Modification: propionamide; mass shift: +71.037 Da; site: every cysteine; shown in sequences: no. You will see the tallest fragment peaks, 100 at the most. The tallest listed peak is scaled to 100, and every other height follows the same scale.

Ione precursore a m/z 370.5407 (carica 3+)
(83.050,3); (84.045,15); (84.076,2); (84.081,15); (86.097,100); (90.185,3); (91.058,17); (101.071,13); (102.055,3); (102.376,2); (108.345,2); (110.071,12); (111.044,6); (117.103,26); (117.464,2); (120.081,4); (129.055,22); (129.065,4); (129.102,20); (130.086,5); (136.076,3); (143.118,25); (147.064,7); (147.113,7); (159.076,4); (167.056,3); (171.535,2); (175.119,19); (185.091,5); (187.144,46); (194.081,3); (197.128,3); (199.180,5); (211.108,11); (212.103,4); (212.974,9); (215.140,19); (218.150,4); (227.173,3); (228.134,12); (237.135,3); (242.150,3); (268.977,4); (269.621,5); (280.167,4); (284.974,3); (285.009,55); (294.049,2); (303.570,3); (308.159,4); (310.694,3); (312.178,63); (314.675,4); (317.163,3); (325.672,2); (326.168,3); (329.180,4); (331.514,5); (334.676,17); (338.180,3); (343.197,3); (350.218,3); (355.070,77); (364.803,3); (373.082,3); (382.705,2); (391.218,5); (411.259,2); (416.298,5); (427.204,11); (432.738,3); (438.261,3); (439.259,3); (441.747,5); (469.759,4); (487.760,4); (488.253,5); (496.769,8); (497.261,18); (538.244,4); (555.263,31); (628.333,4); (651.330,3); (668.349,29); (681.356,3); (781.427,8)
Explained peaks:
  175.119 y1 +R
  312.178 y2 +H
  427.204 y3 +D
  555.263 y4 +Q
  668.349 y5 +L
  334.676 y5(2+)
  781.427 y6 +L
  391.218 y6(2+)
  441.747 y7(2+) +T
  228.134 b2 +VQ
  329.180 b3 +T
  538.244 y4-NH3
  269.621 y4-NH3(2+)
  651.330 y5-NH3
  325.672 y5-H2O(2+)
  326.168 y5-NH3(2+)
  382.705 y6-NH3(2+)
  432.738 y7-H2O(2+)
  496.769 y8-H2O(2+)
  497.261 y8-NH3(2+)
  211.108 b2-NH3
  187.144 int TL-CO
  197.128 int TL-H2O
  199.180 int LL-CO
  215.140 int TL
  227.173 int LL
  242.150 int LQ
  343.197 int QTL
  84.045 immonium Q-NH3
  86.097 immonium L/I
  101.071 immonium Q
  110.071 immonium H
Candidate: VQTLLQDHR (prob. 99%)
Modified residues: none
Molecular formula: C47H80N16O15
Calculated mass: 1108.5989 Da
Precursor error: +1.2 ppm
Protein: MCART1 protein (MCART1, A5PJY3)
Species: Bos taurus
Stretches of unproven order: V1-Q2

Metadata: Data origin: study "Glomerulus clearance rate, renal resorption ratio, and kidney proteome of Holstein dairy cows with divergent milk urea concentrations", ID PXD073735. The sample originates from Bos taurus. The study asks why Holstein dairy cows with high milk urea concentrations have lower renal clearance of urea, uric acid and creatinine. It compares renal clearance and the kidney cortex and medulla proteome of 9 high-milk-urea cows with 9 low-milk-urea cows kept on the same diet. Sample details: strain: German Holstein; material: kidney cortex and medulla; medium: total mixed ration, 15% crude protein. Proteolysis was carried out with trypsin. Tandem mass spectra were obtained on Q Exactive HF.